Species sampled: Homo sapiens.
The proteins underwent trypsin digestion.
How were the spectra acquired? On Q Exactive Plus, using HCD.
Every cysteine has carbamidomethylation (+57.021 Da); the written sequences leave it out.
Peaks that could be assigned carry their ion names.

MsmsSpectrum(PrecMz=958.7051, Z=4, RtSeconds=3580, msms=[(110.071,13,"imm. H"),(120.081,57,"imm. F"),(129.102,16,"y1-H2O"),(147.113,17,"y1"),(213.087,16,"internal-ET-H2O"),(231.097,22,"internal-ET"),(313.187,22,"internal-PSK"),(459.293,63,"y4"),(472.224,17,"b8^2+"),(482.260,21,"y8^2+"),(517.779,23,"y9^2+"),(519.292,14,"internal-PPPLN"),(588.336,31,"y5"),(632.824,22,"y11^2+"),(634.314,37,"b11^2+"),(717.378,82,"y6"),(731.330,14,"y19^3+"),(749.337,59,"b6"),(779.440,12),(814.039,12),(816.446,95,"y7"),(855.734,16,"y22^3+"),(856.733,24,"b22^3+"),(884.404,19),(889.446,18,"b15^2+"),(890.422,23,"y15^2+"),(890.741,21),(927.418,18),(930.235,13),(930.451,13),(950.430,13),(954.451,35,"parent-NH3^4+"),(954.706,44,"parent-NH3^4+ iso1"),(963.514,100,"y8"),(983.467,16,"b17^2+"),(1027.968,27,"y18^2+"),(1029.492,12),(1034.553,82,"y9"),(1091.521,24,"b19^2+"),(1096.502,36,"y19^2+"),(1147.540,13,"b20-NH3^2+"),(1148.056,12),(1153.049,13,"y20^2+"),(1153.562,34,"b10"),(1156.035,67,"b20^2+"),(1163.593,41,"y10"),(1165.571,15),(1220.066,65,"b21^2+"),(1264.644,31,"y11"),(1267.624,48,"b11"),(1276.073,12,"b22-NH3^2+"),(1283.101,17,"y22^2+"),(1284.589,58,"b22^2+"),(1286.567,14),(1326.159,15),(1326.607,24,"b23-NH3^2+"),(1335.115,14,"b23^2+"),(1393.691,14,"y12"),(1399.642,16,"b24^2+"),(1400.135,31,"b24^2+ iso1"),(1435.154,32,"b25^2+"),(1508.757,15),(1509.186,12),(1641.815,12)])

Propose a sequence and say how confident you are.
N(deam)GSFWRPPPLNPYLHGMSEEQETEAFVEEPSKK
Certainty: 90%

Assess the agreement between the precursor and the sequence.
Compared with the calculated m/z (958.7044), the error amounts to +0.7 ppm.

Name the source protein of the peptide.
U2 snRNP-associated SURP motif-containing protein (U2SURP, O15042), residues 499 to 531.